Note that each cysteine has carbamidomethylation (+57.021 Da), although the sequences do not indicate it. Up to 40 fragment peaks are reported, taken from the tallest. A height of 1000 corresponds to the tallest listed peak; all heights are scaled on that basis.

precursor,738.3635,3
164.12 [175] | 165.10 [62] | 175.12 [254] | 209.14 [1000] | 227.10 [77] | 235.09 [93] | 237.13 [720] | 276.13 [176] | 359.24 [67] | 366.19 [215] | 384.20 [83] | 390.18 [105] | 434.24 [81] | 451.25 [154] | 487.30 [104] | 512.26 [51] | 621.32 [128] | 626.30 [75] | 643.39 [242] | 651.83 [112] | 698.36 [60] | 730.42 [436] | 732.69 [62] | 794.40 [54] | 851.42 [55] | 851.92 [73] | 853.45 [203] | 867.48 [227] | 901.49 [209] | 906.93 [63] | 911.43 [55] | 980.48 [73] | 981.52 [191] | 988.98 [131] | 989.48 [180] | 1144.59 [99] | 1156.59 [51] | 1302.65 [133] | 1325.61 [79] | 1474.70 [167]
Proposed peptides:
- HVFQNLGDGTYNHSGVQAIR (very high)
Mods: none
Molecular formula: C96H145N31O30
Error: -3.9 ppm
Intensity explained: 80%
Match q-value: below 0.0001
Residues whose order the peaks leave open: H1-V2, G7-D8, G9-T10, G15-V16, A18-I19
Peak identities:
| m/z | ion |
|---|---|
| 175.12 | y1 |
| 209.14 | a2 |
| 237.13 | b2 |
| 276.13 | FQ internal |
| 359.24 | y3 |
| 366.19 | b3-H2O |
| 384.20 | b3 |
| 390.18 | FQN internal |
| 434.24 | y8^2 |
| 487.30 | y4 |
| 512.26 | b4 |
| 626.30 | b5 |
| 643.39 | y6 |
| 651.83 | y12^2 |
| 730.42 | y7 |
| 732.69 | prec-NH3^3 |
| 794.40 | y15^2 |
| 851.42 | y16^2 |
| 851.92 | y16^2+i |
| 867.48 | y8 |
| 906.93 | y17-NH3^2 |
| 911.43 | b8 |
| 980.48 | y18-NH3^2 |
| 981.52 | y9 |
| 988.98 | y18^2 |
| 989.48 | y18^2+i |
| 1144.59 | y10 |
| 1302.65 | y12 |
| 1474.70 | y14 |

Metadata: Organisms in this study: Alteromonas macleodii and Ruegeria pomeroyi DSS-3. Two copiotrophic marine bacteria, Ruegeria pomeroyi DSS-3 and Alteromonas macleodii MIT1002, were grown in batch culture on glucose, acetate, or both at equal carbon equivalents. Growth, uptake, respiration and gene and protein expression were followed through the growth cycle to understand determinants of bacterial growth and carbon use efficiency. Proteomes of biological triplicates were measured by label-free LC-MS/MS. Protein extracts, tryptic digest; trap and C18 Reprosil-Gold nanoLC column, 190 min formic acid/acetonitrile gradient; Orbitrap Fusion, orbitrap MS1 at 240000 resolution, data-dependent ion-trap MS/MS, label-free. Digestion enzyme: trypsin. Acquisition was done on Orbitrap Fusion.